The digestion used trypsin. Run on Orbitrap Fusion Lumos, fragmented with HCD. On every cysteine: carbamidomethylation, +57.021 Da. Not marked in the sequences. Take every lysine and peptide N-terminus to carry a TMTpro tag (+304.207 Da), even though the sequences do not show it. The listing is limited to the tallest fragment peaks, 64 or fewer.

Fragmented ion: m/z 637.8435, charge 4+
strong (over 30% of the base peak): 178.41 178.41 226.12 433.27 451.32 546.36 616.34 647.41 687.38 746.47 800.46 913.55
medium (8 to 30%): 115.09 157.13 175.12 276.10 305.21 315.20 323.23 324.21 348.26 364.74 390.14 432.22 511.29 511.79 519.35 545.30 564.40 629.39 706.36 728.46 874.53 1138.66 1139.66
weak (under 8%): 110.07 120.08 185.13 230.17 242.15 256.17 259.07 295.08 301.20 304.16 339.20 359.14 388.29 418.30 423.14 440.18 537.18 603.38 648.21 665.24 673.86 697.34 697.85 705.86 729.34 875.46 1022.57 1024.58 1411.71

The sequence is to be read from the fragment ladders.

The precursor ion at m/z 637.8435 carries charge 4+, so its neutral mass is 2547.345 Da.

y ions: C-terminus first, starting mass water plus a proton (19.018):
y1 175.12: +156.10 = R
y2 304.16: +129.04 = E
y3 432.22: +128.06 = Q
y4 545.30: +113.08 = L/I
y5 616.34: +71.04 = A
y6 687.38: +71.04 = A
y7 800.46: +113.08 = L/I
y8 913.55: +113.09 = L/I
y10 1138.66: +225.11 = a gap consistent with P + Q
What remains between the final y ion and the whole peptide (MH+)? 1409.69 = a gap that this step does not resolve

The b series goes from the N-terminus, and its starting value is a proton (1.007):
b1 433.27: +432.26 = Q with the terminal +304.21
b2 546.36: +113.09 = L/I
b3 647.41: +101.05 = T
b4 746.47: +99.06 = V
b5 874.53: +128.06 = Q

Between the cleavages of b 874.53 and y 1138.66, by the precursor mass: 536.17 = a gap that this step does not resolve

That gives QLTVQ<536.17><225.11>LLAALQER; these steps do not settle the rest. Read L as L or I.

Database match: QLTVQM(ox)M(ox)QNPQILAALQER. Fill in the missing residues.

M(ox)M(ox)QN accounts for the 536.17 gap (calc. 536.172).
PQ accounts for the 225.11 gap (calc. 225.111).
Whole peptide: calculated 2547.347 Da, measured 2547.345.

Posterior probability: 99%
Interpreted peaks: 175.12 y1 +R | 304.16 y2 +E | 432.22 y3 +Q | 545.30 y4 +L | 616.34 y5 +A | 687.38 y6 +A | 800.46 y7 +L | 913.55 y8 +I | 1138.66 y10 +PQ | 433.27 b1 +Q | 546.36 b2 +L | 647.41 b3 +T | 746.47 b4 +V | 874.53 b5 +Q | 1024.58 y9-NH3 | 629.39 b3-H2O | 728.46 b4-H2O | 157.13 LA-CO internal | 185.13 LA internal | 226.12 PQ internal | 242.15 QI internal | 256.17 LAA internal | 276.10 QM(ox) internal | 295.08 M(ox)M(ox) internal | 339.20 PQI internal | 390.14 M(ox)QN internal | 423.14 QM(ox)M(ox) internal | 537.18 M(ox)M(ox)QN internal | 305.21 whole tag | 1139.66 y10+i